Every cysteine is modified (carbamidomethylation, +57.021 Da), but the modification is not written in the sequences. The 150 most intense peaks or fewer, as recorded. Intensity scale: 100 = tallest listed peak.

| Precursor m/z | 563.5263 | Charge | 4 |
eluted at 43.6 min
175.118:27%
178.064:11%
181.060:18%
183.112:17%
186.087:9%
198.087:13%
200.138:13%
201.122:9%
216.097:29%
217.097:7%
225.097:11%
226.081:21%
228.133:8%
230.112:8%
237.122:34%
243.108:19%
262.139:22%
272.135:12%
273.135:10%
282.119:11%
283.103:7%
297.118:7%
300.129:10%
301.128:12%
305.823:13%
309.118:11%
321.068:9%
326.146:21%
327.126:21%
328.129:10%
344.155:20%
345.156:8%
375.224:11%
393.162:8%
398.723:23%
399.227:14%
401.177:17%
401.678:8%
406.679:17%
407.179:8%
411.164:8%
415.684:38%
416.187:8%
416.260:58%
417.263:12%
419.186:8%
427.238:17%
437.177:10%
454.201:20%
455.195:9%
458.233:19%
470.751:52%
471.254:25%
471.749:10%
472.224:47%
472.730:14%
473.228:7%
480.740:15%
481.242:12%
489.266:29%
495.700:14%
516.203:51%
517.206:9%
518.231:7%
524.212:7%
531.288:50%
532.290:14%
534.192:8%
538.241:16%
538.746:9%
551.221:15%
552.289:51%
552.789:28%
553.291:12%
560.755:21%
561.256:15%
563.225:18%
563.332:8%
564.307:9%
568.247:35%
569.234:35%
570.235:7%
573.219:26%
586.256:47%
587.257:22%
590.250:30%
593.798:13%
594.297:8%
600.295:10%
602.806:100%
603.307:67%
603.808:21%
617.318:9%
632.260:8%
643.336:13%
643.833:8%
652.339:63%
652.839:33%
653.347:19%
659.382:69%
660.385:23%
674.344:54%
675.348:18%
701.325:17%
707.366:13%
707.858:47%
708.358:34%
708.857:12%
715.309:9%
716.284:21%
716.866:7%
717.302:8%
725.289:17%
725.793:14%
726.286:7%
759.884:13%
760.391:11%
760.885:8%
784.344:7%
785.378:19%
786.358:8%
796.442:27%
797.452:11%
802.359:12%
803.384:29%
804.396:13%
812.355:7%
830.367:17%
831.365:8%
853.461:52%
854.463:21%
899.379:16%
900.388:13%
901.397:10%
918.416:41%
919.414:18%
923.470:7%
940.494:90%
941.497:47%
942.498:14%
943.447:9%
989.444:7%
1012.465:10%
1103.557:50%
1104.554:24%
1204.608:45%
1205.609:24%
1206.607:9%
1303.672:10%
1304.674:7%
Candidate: QNTQNFSQVTYSGHKDQLR - 99%
Formula: C95H147N31O33; Calculated monoisotopic mass: 2250.0778 Da; Precursor mass error: -0.7 ppm; Share of listed intensity explained: 58%; Bonds covered: 14 of 18; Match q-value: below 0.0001; From protein: LIM and SH3 domain protein Lasp,LIM zinc-binding domain-containing Nebulette,LIM and SH3 domain protein 1 (MEDL_34503, A0A8S3SQT2); Protein positions: 111-129; Organism: Mytilus edulis; Neutral mass: 2250.076 Da
Peak annotations: 175.118 = y1, 416.260 = y3, 531.288 = y4, 659.382 = y5, 796.442 = y6, 398.723 = y6^2+, 853.461 = y7, 427.238 = y7^2+, 940.494 = y8, 470.751 = y8^2+, 1103.557 = y9, 1204.608 = y10, 602.806 = y10^2+, 1303.672 = y11, 652.339 = y11^2+, 759.884 = y13^2+, 243.108 = b2, 344.155 = b3, 586.256 = b5, 918.416 = b16^2+, 923.470 = y8-NH3, 593.798 = y10-H2O^2+, 643.336 = y11-H2O^2+, 707.366 = y12-H2O^2+, 707.858 = y12-NH3^2+, 225.097 = b2-H2O, 226.081 = b2-NH3, 326.146 = b3-H2O, 327.126 = b3-NH3, 454.201 = b4-H2O, 568.247 = b5-H2O, 569.234 = b5-NH3, 715.309 = b6-H2O, 183.112 = int VT-H2O, 198.087 = int NT-H2O, 200.138 = int QV-CO, 201.122 = int VT, 216.097 = int NT, 228.133 = int QV, 230.112 = int TQ, 282.119 = int SGH, 328.129 = b3-NH3 isotope, 345.156 = b3 isotope, 399.227 = y6^2+ isotope, 417.263 = y3 isotope, 471.254 = y8^2+ isotope, 532.290 = y4 isotope, 570.235 = b5-NH3 isotope, 587.257 = b5 isotope, 594.297 = y10-H2O^2+ isotope, 603.307 = y10^2+ isotope, 603.808 = y10^2+ 2nd isotope, 643.833 = y11-H2O^2+ isotope, 652.839 = y11^2+ isotope, 653.347 = y11^2+ 2nd isotope, 660.385 = y5 isotope, 708.358 = y12-NH3^2+ isotope, 708.857 = y12-NH3^2+ 2nd isotope, 760.391 = y13^2+ isotope, 797.452 = y6 isotope, 854.463 = y7 isotope, 941.497 = y8 isotope, 942.498 = y8 2nd isotope, 1104.554 = y9 isotope, 1205.609 = y10 isotope, 1206.607 = y10 2nd isotope, 1304.674 = y11 isotope

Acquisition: This sample is of Mytilus edulis origin. Experimental condition: material: digestive gland mitochondria; extract: phosphoprotein enrichment; treatment: normoxic control. Digestion: trypsin. Instrument | Q Exactive.